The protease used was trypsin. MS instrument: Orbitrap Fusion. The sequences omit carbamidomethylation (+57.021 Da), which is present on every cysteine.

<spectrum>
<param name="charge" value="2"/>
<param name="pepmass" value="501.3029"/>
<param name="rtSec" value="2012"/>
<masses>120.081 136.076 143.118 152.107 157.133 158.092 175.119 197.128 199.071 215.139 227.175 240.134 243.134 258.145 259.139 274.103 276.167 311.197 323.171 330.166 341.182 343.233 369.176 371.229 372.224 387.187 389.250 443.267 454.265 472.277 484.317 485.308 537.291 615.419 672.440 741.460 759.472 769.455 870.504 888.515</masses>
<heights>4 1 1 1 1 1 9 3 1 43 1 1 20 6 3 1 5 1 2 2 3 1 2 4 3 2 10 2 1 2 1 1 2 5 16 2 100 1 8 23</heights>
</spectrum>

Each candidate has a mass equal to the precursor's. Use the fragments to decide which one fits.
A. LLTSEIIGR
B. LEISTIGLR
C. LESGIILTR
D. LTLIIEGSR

LESGIILTR, choice C.

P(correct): 0.99
Ion assignments:
158.092	y1-NH3
175.119	y1
215.139	a2
227.175	int. II
240.134	int. SGI-H2O
243.134	b2
258.145	int. SGI
259.139	y2-NH3
274.103	int. ESG
276.167	y2
330.166	b3
369.176	b4-H2O
371.229	int. SGII
372.224	y3-NH3
387.187	b4
389.250	y3
485.308	y4-NH3
615.419	y5
672.440	y6
741.460	y7-H2O
759.472	y7
870.504	y8-H2O
888.515	y8